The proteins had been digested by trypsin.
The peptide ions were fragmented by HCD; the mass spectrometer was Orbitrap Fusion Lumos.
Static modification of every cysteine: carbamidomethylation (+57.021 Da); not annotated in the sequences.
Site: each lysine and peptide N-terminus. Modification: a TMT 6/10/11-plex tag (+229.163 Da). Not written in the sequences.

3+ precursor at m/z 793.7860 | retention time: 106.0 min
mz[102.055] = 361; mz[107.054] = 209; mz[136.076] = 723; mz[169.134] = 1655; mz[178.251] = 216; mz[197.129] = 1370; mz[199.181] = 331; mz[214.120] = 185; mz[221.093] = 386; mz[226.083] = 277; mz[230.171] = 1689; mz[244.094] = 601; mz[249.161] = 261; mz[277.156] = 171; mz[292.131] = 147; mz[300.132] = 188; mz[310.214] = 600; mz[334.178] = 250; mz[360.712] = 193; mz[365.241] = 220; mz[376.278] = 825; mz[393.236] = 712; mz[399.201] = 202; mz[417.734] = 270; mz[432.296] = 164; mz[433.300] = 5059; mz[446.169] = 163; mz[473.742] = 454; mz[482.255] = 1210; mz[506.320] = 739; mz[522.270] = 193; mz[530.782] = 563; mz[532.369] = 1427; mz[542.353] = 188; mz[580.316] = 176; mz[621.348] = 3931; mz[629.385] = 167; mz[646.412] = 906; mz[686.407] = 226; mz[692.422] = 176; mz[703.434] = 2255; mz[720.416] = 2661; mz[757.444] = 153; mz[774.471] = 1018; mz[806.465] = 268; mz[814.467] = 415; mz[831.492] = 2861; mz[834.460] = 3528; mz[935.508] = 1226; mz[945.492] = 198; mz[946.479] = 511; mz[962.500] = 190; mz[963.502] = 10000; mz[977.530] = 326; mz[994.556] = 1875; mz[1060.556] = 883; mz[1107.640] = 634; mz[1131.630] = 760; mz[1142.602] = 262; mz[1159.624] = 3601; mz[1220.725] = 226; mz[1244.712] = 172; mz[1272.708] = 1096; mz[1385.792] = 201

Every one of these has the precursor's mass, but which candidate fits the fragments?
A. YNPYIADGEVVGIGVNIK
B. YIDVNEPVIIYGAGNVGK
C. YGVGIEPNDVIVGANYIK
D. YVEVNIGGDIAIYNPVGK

Option: B; peptide: YIDVNEPVIIYGAGNVGK.

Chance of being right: 99%
Fragment ions:
| m/z | ion |
|---|---|
| 376.278 | y1 |
| 433.300 | y2 |
| 532.369 | y3 |
| 646.412 | y4 |
| 703.434 | y5 |
| 774.471 | y6 |
| 831.492 | y7 |
| 994.556 | y8 |
| 1107.640 | y9 |
| 1220.725 | y10 |
| 393.236 | b1 |
| 506.320 | b2 |
| 621.348 | b3 |
| 720.416 | b4 |
| 834.460 | b5 |
| 963.502 | b6 |
| 1060.556 | b7 |
| 1159.624 | b8 |
| 1272.708 | b9 |
| 1385.792 | b10 |
| 629.385 | y4-NH3 |
| 686.407 | y5-NH3 |
| 757.444 | y6-NH3 |
| 814.467 | y7-NH3 |
| 977.530 | y8-NH3 |
| 945.492 | b6-H2O |
| 946.479 | b6-NH3 |
| 1142.602 | b8-NH3 |
| 365.241 | a1 |
| 692.422 | a4 |
| 806.465 | a5 |
| 935.508 | a6 |
| 1131.630 | a8 |
| 1244.712 | a9 |
| 169.134 | PV-CO internal |
| 197.129 | PV internal |
| 214.120 | VN internal |
| 221.093 | YG internal |
| 226.083 | NE-H2O internal |
| 244.094 | NE internal |
| 249.161 | IY-CO internal |
| 277.156 | IY internal |
| 292.131 | YGA internal |
| 300.132 | GAGN internal |
| 310.214 | PVI internal |
| 334.178 | IYG internal |
| 102.055 | imm E |
| 136.076 | imm Y |
| 230.171 | whole tag |